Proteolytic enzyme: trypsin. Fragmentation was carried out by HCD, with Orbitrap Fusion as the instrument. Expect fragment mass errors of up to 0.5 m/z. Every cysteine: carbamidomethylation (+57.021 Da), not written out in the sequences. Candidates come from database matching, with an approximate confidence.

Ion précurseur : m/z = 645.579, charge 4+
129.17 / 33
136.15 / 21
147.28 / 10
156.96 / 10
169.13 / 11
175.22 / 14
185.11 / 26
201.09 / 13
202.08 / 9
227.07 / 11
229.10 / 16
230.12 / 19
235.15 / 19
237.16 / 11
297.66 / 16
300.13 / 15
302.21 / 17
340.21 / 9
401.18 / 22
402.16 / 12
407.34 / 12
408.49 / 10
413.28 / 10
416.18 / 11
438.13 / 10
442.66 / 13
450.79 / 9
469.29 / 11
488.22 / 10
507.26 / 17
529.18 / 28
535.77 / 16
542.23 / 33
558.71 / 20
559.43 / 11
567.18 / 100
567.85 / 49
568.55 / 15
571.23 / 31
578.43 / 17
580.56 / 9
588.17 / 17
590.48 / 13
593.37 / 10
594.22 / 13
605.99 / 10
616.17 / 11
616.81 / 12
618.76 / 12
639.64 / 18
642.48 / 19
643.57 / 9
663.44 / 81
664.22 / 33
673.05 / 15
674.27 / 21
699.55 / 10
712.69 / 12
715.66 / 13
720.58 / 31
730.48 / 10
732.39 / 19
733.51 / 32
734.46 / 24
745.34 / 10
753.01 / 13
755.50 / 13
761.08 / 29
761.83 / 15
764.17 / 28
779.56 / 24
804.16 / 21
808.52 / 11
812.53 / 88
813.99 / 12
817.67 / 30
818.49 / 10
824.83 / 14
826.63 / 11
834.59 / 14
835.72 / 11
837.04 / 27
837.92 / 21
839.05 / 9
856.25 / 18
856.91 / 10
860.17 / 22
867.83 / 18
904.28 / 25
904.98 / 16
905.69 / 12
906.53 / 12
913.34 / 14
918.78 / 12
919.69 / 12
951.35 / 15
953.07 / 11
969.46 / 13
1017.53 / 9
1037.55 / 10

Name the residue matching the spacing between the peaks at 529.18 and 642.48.
A difference of 113.30 is observed; it matches leucine or isoleucine (L/I), residue mass 113.08.

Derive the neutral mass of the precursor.
It comes to 2578.287 Da, via (m/z − 1.00728) × 4.

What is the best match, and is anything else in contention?
1) TKWIILNSPSNPSGAAYTRDEMK | 0.99

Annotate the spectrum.
y1-H2O	129.17
imm. Y	136.15
y1	147.28
b2	230.12
y3	407.34
b3	416.18
b4	529.18
y15(3+)	542.23
b5	642.48
b5+i	643.57
y12(2+)	663.44
y13(2+)	720.58
b6	755.50
y14(2+)	764.17
y6	779.56
y15(2+)	812.53
y18(2+)	969.46